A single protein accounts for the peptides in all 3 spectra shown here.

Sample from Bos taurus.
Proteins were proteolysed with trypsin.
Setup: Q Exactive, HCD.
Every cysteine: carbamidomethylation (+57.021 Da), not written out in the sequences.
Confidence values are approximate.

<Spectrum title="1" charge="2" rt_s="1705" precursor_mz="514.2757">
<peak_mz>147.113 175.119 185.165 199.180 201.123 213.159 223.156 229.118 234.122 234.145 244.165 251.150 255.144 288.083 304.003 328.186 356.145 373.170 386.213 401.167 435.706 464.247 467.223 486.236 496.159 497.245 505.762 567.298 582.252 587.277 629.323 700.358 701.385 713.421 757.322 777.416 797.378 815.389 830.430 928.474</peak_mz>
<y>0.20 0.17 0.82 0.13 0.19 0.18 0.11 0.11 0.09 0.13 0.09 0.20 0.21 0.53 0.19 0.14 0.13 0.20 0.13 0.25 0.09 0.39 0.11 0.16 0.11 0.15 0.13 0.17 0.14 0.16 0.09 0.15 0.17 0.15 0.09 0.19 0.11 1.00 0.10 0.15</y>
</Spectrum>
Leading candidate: VIDLTHDSK
P(correct): 99%
Matched peaks:
147.113,y1+
185.165,a2+
201.123,internal ID-CO
213.159,b2+
229.118,internal ID
234.145,y2+
328.186,b3+
467.223,internal DLTH
505.762,parent-NH3++
587.277,y5+
700.358,y6+
797.378,y7-H2O+
815.389,y7+
928.474,y8+

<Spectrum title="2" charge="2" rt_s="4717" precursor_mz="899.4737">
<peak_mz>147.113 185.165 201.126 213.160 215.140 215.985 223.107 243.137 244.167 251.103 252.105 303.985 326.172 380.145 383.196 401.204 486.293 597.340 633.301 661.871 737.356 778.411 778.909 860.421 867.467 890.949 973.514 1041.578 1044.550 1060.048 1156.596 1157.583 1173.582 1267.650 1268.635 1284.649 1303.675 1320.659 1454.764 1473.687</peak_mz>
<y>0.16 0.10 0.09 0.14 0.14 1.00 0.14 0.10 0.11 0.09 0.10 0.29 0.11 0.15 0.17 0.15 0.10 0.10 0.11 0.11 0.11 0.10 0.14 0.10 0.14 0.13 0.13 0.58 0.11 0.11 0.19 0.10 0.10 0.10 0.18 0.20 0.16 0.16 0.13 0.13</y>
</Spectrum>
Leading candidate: EITGIQDPSFLHEALK
P(correct): 99%
Matched peaks:
147.113,y1+
215.140,a2+
243.137,b2+
326.172,b3-H2O+
383.196,b4-H2O+
401.204,b4+
597.340,y5+
778.411,y14++
778.909,y14++ M+1
890.949,parent-NH3++
1041.578,y9+
1156.596,y10+
1267.650,y11-NH3+
1284.649,y11+
1320.659,b12-H2O+
1454.764,y13+

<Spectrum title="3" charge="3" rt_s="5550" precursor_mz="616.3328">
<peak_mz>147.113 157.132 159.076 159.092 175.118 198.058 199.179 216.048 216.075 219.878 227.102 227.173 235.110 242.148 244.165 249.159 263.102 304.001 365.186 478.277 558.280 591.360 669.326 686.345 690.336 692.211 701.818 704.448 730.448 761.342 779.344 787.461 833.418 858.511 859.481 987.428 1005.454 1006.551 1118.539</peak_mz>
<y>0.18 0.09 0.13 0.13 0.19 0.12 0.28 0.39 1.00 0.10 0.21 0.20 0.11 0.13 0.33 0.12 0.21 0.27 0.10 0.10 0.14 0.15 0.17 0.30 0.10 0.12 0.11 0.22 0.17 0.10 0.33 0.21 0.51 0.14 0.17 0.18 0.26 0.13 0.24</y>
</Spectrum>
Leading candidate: LQHVLIYFFQNEAPK
P(correct): 99%
Matched peaks:
147.113,y1+
242.148,b2+
244.165,y2+
478.277,b4+
558.280,y5+
591.360,b5+
669.326,y6-NH3+
686.345,y6+
704.448,b6+
833.418,y7+

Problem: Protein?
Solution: Ubiquitin carboxyl-terminal hydrolase 28 (USP28, A0A3Q1MAA7).

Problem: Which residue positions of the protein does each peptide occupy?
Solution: EITGIQDPSFLHEALK (30-45), VIDLTHDSK (90-98), LQHVLIYFFQNEAPK (891-905).

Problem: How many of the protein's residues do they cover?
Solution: 3% coverage, from 40 of 1143 residues.